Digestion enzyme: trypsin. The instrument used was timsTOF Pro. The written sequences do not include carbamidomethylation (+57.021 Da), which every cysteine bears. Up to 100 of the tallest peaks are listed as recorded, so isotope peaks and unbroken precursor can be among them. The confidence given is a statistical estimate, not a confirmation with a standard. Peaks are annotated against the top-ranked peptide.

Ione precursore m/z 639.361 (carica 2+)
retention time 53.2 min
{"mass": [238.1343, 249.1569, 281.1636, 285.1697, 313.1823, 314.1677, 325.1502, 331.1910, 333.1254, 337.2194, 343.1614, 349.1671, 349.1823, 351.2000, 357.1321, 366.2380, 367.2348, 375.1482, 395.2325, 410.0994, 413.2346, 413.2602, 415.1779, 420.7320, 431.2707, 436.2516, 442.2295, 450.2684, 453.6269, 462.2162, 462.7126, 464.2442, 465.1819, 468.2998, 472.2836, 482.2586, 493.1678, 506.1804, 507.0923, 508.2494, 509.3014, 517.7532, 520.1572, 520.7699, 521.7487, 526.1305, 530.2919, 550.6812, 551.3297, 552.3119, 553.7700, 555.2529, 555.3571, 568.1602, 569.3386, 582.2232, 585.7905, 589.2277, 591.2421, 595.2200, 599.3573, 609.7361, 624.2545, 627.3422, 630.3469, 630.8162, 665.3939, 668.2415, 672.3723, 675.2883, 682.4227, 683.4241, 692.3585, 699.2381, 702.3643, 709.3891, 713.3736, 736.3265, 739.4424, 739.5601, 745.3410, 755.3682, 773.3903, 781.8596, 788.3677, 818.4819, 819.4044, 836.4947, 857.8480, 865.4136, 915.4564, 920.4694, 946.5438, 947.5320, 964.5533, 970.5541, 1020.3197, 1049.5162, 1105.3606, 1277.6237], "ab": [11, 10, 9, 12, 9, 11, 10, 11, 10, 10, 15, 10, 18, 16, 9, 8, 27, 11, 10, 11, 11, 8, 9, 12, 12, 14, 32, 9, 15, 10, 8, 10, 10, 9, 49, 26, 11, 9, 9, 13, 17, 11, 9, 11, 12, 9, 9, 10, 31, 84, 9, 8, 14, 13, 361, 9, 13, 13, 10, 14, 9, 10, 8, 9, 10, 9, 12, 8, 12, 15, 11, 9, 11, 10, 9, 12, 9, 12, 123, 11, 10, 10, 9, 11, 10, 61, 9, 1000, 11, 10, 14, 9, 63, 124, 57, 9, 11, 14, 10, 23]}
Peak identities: 472.2836 -> y4 | 569.3386 -> y5 | 682.4227 -> y6 | 739.4424 -> y7 | 836.4947 -> y8 | 964.5533 -> y9 | 314.1677 -> b3 | 442.2295 -> b4 | 709.3891 -> b7 | 551.3297 -> y5-H2O | 552.3119 -> y5-NH3 | 665.3939 -> y6-NH3 | 818.4819 -> y8-H2O | 946.5438 -> y9-H2O | 947.5320 -> y9-NH3 | 692.3585 -> b7-NH3 | 343.1614 -> int DVQ | 683.4241 -> y6 iso1
Likeliest peptide: VDVQPGLPPISR
Probability correct: 99%
PTMs: none | Intensity explained: 69% | Bond coverage: 6 of 11 | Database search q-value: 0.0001 | Measured neutral mass: 1276.707 Da